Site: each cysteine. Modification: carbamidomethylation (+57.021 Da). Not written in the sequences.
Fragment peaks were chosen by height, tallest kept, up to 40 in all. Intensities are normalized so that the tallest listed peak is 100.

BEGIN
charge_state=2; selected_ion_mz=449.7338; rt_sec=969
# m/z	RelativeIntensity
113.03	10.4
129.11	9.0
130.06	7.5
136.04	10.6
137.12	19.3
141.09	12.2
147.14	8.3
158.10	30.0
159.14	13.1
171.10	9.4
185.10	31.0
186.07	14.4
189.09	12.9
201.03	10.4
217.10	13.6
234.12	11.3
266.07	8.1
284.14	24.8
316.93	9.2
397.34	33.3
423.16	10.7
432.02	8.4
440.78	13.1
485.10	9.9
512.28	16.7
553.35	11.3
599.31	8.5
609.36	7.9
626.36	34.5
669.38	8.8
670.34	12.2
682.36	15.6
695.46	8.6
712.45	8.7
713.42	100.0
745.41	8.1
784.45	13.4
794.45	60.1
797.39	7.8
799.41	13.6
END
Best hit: NASNDIVR[Label:13C(6)15N(4)] 0.99
Intensity explained: 49%
Bonds covered: 7 of 7
Source protein: 26S proteasome non-ATPase regulatory subunit 1 (PSMD1, Q99460)
Location: 467-474
Organism: Homo sapiens
Observed mass: 897.453 Da
Residues the ladder does not order: none
Marked peaks:
| m/z | ion |
|---|---|
| 713.42 | y6 |
| 626.36 | y5 |
| 397.34 | y3 |
| 185.10 | y1 |
| 158.10 | a2 |
| 284.14 | y2 |
| 512.28 | y4 |
| 186.07 | b2 |
| 784.45 | y7 |
| 440.78 | precursor-H2O++ |
| 485.10 | b5-NH3 |
| 609.36 | y5-NH3 |

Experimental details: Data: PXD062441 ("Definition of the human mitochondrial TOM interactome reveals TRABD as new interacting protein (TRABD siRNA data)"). Material from Homo sapiens was analysed. Recorded for this sample: strain: HEK293 Flp-In T-REx; material: whole cell lysate; medium: SILAC DMEM high glucose with 10% dialyzed FBS; time: 72 h after siRNA transfection; silac mix: TRABD siRNA versus non-targeting siRNA. The proteins were cleaved with trypsin. Acquisition: HCD on Orbitrap Ascend. Fragment m/z values are accurate only to about 0.5.